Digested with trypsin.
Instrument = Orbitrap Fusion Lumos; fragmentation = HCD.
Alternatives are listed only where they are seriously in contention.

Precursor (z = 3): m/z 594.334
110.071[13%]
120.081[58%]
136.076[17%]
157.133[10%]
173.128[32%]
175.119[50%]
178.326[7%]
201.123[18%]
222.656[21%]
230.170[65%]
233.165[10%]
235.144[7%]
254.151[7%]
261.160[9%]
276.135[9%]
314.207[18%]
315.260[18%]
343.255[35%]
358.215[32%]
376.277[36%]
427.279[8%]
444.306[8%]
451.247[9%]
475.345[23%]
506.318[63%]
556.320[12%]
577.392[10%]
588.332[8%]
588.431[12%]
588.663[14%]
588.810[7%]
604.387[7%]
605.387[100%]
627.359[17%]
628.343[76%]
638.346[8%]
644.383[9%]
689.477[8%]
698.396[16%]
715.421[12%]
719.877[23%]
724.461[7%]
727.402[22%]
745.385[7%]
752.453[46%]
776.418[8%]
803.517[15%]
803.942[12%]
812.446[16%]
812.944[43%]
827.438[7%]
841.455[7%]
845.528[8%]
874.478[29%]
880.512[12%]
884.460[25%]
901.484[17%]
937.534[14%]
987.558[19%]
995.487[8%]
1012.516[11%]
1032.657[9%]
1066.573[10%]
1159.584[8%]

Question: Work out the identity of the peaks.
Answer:
y1+ +R	175.12
y3+ +IR	444.31
y3++	222.66
y5+ +AE	644.38
y6+ +A	715.42
y6++	358.22
y8+ +GE	901.48
y8++	451.25
y10++ +FQ	588.81
y11++ +V	638.35
y12++ +Y	719.88
b1+ +[+229.1629]-I	343.26
b2+ +Y	506.32
b3+ +V	605.39
b4+ +F	752.45
b5+ +Q	880.51
b6+ +G	937.53
b7+ +E	1066.57
b12++	803.94
y3-NH3+	427.28
y4-NH3+	556.32
y5-NH3+	627.36
y6-NH3+	698.40
y7-NH3+	827.44
y8-NH3+	884.46
y9-NH3+	1012.52
y10-NH3+	1159.58
a1+	315.26
a3+	577.39
a4+	724.46
prec-H2O+++	588.33
prec-NH3+++	588.66
internal FQ	276.14
immonium F	120.08
immonium Y	136.08
whole tag	230.17

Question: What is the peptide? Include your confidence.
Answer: [+229.1629]-IYVFQGEAAEIRR
Confidence: firm, 99%